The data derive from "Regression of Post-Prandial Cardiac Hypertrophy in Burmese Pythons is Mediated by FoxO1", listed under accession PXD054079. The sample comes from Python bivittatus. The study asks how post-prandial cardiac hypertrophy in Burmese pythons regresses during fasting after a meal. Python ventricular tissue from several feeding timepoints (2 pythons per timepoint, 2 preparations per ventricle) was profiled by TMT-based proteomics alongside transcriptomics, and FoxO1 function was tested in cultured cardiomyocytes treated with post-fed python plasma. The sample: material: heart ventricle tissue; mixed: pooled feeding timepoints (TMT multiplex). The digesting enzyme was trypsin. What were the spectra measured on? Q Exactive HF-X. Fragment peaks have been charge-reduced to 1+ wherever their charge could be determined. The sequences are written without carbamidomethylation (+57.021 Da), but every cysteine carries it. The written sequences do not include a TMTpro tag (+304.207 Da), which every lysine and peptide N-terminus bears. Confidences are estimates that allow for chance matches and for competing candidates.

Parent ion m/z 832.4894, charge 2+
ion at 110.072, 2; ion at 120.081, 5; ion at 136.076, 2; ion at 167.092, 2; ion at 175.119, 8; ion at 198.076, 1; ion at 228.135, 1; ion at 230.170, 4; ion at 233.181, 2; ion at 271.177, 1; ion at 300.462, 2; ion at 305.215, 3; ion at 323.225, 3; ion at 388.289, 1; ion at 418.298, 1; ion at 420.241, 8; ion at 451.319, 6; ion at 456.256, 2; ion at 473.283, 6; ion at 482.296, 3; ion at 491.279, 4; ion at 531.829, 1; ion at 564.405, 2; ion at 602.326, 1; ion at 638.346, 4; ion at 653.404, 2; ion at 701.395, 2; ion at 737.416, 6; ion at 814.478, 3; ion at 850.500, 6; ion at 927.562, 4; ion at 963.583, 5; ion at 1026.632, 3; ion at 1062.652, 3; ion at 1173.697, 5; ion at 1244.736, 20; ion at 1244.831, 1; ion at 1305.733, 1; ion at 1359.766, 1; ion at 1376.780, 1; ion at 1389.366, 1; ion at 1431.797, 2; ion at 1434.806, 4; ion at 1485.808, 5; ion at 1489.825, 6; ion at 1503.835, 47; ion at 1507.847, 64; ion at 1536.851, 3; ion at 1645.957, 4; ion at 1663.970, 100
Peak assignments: {"immonium F": 120.081, "y1": 175.119, "y2-NH3": 271.177, "tag ion": 305.215, "b1": 420.241, "y4-NH3": 456.256, "y4": 473.283, "b2": 491.279, "y5": 602.326, "b3": 638.346, "y6": 701.395, "b4": 737.416, "y7": 814.478, "b5": 850.500, "y8": 927.562, "b6": 963.583, "y9": 1026.632, "b7": 1062.652, "y10": 1173.697, "y11": 1244.736, "b9": 1305.733, "b10": 1376.780, "prec": 1663.970}
Putative peptide: DAFVILVENALR
Assignment confidence: 0.99
Not ruled out: none in contention
Mods: only the fixed ones
Elemental formula: C70[13C]7H127N17[15N]2O21
Theoretical neutral mass: 1662.9629 Da
Cleavages seen: 11 of 11
Protein's organism: Python bivittatus
Precursor neutral mass: 1662.964 Da
Stretches of unproven order: none